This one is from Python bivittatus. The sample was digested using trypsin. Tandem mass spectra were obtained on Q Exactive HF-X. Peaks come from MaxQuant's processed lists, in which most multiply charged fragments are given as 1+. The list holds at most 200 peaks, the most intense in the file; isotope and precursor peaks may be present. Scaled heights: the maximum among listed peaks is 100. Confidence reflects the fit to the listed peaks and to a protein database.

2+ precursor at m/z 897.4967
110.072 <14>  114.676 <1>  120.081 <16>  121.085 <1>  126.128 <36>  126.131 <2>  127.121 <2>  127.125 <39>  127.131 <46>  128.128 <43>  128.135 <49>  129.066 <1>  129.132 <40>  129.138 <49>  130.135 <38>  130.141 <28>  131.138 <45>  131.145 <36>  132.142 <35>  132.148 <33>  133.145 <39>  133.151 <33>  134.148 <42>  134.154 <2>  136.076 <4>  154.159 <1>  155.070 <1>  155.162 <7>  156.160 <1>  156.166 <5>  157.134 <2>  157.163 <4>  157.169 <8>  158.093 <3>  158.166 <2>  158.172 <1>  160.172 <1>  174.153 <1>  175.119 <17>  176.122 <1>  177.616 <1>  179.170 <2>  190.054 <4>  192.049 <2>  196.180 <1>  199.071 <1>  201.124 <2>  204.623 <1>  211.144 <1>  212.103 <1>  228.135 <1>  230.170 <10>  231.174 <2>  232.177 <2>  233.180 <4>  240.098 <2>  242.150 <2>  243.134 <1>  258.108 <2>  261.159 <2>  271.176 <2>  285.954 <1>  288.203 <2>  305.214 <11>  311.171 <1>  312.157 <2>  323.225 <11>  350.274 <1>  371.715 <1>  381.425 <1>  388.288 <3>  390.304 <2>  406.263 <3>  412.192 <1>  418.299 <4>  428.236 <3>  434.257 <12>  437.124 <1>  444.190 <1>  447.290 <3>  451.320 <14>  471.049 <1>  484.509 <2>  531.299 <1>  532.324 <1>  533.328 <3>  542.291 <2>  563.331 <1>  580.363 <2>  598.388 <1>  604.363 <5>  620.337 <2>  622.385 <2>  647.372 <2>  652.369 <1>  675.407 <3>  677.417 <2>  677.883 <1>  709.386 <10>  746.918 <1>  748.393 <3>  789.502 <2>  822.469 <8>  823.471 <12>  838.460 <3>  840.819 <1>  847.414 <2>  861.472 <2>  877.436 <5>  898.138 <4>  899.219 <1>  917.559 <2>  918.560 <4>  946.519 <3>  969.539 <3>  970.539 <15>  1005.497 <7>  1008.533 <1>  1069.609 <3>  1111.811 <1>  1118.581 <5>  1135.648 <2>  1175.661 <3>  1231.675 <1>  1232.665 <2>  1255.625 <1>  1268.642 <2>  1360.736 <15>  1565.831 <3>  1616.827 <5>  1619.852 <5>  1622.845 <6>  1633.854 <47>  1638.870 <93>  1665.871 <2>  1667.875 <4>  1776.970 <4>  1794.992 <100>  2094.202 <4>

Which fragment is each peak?
175.119 -> y(1) +R, 288.203 -> y(2) +L, 563.331 -> y(4) +QF, 789.502 -> y(6) +LL, 917.559 -> y(7) +Q, 1360.736 -> y(10) +WQE, 434.257 -> b(1) +(+304.21)-E, 620.337 -> b(2) +W, 748.393 -> b(3) +Q, 877.436 -> b(4) +E, 1005.497 -> b(5) +Q, 1118.581 -> b(6) +L, 1231.675 -> b(7) +L, 158.093 -> y(1)-NH3, 271.176 -> y(2)-NH3, 406.263 -> a(1), 120.081 -> Imm-F, 305.214 -> tag ion, 126.128 -> tag reporter, 126.131 -> tag reporter, 127.121 -> tag reporter, 127.125 -> tag reporter, 127.131 -> tag reporter, 128.128 -> tag reporter, 128.135 -> tag reporter, 129.132 -> tag reporter, 129.138 -> tag reporter, 130.135 -> tag reporter, 130.141 -> tag reporter, 131.138 -> tag reporter, 131.145 -> tag reporter, 132.142 -> tag reporter, 132.148 -> tag reporter, 133.145 -> tag reporter, 133.151 -> tag reporter, 134.148 -> tag reporter, 134.154 -> tag reporter, 121.085 -> Imm-F M+1, 176.122 -> y(1) M+1

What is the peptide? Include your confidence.
(+304.21)-EWQEQLLQFLR
Posterior probability: 0.99